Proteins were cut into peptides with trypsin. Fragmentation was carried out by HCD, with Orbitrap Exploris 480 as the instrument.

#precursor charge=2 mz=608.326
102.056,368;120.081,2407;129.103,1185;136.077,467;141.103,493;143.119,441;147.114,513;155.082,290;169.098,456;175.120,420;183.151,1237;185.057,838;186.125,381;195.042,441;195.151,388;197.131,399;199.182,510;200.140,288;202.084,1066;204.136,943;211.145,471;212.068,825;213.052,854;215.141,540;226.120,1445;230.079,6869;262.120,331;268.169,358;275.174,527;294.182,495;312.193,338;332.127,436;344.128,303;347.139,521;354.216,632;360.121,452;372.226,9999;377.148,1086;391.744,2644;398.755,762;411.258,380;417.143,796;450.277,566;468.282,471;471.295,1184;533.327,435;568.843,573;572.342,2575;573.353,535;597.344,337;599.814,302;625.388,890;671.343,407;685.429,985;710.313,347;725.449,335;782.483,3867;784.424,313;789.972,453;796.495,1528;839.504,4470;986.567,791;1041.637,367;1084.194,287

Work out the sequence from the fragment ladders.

With a charge of 2+, the precursor at m/z 608.326 amounts to 1214.637 Da as a neutral molecule.

We read the y series from the C-terminus, starting from water plus a proton (19.018):
y1 147.114: +128.096 = K
y2 204.136: +57.022 = G
y3 275.174: +71.038 = A
y4 372.226: +97.052 = P
y5 471.295: +99.069 = V
y6 572.342: +101.047 = T
y7 685.429: +113.087 = L/I
y8 782.483: +97.054 = P
y9 839.504: +57.021 = G
y10 986.567: +147.063 = F
Subtracting the last y ion from MH+: 229.08 = a gap, perhaps D + N

Series: b; read from: N-terminus; start: a proton (1.007):
b2 230.079: +229.072 = a gap, perhaps D + N
b3 377.148: +147.069 = F

Putting the steps together: [229.072 Da]FGPLTVPAGK. This is not a full sequence. Read L as L or I.

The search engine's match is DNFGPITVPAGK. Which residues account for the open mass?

DN accounts for the 229.072 gap (calc. 229.070).
Calculated mass 1214.630 Da; observed 1214.637 Da.

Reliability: firm, 99%
Explained peaks: 147.114 = y1, 204.136 = y2, 275.174 = y3, 372.226 = y4, 471.295 = y5, 572.342 = y6, 685.429 = y7, 782.483 = y8, 391.744 = y8^2, 839.504 = y9, 986.567 = y10, 230.079 = b2, 377.148 = b3, 129.103 = y1-H2O, 186.125 = y2-H2O, 354.216 = y4-H2O, 212.068 = b2-H2O, 213.052 = b2-NH3, 360.121 = b3-NH3, 417.143 = b4-NH3, 202.084 = a2, 599.814 = precursor-NH3^2, 141.103 = internal PA-CO, 155.082 = internal GP, 169.098 = internal PA, 183.151 = internal PI-CO, 197.131 = internal VP, 211.145 = internal PI, 215.141 = internal IT, 226.120 = internal PAG, 262.120 = internal NF, 268.169 = internal GPI, 294.182 = internal PIT-H2O, 312.193 = internal PIT, 120.081 = imm F